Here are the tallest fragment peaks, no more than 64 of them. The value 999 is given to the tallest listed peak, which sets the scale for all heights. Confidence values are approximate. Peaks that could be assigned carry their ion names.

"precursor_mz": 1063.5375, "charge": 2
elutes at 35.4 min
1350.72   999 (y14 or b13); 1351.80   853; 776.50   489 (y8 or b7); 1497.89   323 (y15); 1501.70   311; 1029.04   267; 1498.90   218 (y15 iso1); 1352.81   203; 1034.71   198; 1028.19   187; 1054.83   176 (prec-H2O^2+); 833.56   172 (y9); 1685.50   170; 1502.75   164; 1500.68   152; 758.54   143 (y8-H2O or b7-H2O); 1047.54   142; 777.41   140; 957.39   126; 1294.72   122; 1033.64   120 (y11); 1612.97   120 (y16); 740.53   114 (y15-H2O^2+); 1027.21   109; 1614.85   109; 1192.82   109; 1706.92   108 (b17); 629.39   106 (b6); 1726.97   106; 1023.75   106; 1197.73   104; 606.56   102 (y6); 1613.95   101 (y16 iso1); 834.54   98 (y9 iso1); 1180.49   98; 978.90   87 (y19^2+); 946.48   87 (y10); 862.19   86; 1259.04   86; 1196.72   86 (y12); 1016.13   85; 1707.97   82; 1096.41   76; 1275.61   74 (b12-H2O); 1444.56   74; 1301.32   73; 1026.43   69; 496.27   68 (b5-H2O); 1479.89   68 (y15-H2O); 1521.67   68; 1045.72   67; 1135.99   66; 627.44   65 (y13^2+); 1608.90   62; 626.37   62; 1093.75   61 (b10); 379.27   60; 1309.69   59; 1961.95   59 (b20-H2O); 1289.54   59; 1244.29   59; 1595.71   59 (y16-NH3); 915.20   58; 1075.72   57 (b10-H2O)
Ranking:
#1 GLTEIDFPGYSIGGLSVGESK	high
Molecular formula: C95H148N22O33; Precursor error: +1.2 ppm; Residues the ladder does not order: G1-L2, T3-I5, F7-P8, G13-L15, S16-V17, G18-K21

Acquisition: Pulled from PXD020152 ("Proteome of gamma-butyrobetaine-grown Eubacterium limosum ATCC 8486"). Sample organism: Eubacterium limosum. Sample conditions: strain: ATCC 8486; genome: CP019962.1; material: cells; treatment: gamma-butyrobetaine as growth substrate; dose: 50 mM; medium: defined anaerobic low salt medium. The digestion used trypsin. MS instrument: Orbitrap Fusion. MS2 resolution: low (0.5 m/z tolerance).